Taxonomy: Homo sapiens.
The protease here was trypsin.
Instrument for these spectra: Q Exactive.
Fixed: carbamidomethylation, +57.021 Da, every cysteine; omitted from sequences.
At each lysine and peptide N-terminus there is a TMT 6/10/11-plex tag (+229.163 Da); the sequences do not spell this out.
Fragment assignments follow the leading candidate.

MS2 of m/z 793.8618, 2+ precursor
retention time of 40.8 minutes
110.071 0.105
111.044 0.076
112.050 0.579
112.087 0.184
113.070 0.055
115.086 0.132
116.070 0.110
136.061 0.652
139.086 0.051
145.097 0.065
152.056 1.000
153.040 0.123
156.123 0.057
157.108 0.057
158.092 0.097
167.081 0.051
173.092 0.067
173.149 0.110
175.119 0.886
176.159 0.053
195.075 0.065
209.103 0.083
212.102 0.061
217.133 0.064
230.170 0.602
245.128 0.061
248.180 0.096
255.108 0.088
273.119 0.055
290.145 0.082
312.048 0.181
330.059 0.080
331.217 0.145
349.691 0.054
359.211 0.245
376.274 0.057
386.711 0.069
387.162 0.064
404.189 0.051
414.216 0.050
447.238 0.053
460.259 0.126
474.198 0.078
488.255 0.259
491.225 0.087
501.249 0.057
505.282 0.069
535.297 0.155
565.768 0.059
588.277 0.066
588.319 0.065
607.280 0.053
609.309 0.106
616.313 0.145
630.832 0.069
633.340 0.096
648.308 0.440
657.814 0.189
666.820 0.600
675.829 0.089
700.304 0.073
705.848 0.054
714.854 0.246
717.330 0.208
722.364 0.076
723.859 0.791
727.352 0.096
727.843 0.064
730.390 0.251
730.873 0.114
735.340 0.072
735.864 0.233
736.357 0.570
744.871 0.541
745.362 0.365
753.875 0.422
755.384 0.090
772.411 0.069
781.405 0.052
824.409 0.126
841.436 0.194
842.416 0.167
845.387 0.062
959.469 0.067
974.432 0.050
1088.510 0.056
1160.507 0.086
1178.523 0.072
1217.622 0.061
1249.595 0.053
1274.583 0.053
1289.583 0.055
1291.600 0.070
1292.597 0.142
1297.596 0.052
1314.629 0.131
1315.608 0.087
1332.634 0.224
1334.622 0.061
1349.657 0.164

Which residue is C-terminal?
Residue: arginine (R).

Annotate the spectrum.
mz,ion
112.087,Imm-R-NH3
157.108,y1-H2O
158.092,y1-NH3
175.119,y1
230.170,cleaved tag
273.119,y2-NH3
290.145,y2
331.217,a1
359.211,b1
387.162,y3-NH3
404.189,y3
460.259,a2
474.198,int PFND
488.255,b2
501.249,y8-H3PO4 2+
565.768,y9-H3PO4 2+
588.319,a3
616.313,b3
648.308,y5
657.814,b9-H3PO4 2+
717.330,y6-H3PO4
744.871,precursor-H3PO4 2+
755.384,b4-NH3
772.411,b4
841.436,b5-H3PO4
1314.629,b9-H3PO4

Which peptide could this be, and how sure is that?
EEQRS[+79.9663]PFNDR - 99%

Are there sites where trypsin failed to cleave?
1 missed, following R4.